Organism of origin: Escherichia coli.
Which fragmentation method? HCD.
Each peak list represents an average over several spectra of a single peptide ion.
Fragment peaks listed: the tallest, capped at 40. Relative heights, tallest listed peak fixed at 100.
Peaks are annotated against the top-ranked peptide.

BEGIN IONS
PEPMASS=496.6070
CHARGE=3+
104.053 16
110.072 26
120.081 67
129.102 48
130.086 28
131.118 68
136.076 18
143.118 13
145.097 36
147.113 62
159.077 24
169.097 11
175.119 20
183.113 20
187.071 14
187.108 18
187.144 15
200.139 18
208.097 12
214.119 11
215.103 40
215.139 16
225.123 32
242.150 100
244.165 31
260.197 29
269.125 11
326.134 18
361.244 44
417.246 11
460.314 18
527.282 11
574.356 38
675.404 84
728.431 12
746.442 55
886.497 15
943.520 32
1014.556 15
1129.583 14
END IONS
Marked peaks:
129.10 → y1-H2O
130.09 → y1-NH3
147.11 → y1
159.08 → internal GT
187.07 → internal DA
187.11 → internal VD-CO
187.14 → internal TL-CO
214.12 → internal NV
215.10 → internal VD
215.14 → internal TL
225.12 → b2-NH3
242.15 → b2
260.20 → y2
361.24 → y3
460.31 → y4
527.28 → b5
574.36 → y5
675.40 → y6
728.43 → y7-H2O
746.44 → y7
886.50 → y9-H2O
943.52 → y10-H2O
1014.56 → y11-H2O
1129.58 → y12-H2O
Hits:
* LQVDAGGTATNVTLK (confidence 99%)
Modified residues: none; Chemical formula: C63H110N18O23; Intensity explained: 66%; Cleavages seen: 9 of 14; From protein: Antigen 43 (flu, P39180); Position in protein: 295-309; Organism: Escherichia coli; Order not shown by the fragments: L1-Q2, V3-A5, G6-T8